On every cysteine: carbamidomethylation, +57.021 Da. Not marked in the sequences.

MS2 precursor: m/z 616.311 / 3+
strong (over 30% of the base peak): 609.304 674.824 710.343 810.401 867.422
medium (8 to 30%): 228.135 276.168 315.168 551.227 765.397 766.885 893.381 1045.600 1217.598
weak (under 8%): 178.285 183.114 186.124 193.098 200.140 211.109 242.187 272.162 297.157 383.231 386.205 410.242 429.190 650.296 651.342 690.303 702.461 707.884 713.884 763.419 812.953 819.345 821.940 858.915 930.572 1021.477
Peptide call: INSLAMPVKNEVCDTR [99%]
Chemical formula: C76H131N23O26S2; Monoisotopic mass: 1845.9077 Da; Bonds covered: 11 of 15; Protein match: Iron-sulfur cluster assembly protein SufD (sufD, P77689); Residues: 270-285; Taxon: Escherichia coli
Peak assignments: a2 200.140, b2-17 211.109, b2 228.135, int SLA 272.162, y2 276.168, b3-18 297.157, b3 315.168, int NSLA 386.205, b4-18 410.242, y4 551.227, y10^2 609.304, y5 650.296, y11^2 674.824, y12^2 710.343, y13^2 766.885, y14^2 810.401, y15-17^2 858.915, y15^2 867.422, y7 893.381, y8 1021.477, y10 1217.598

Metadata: Sampled organism(s): Escherichia coli. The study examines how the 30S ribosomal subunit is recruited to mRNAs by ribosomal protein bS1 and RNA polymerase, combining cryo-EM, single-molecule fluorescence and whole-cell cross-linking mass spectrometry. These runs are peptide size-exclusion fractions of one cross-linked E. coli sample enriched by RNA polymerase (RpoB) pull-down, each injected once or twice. Recorded for this sample: fraction: peptide SEC fraction 10. Proteolysis: trypsin. Instrument: Orbitrap Fusion Lumos (fragmentation by HCD).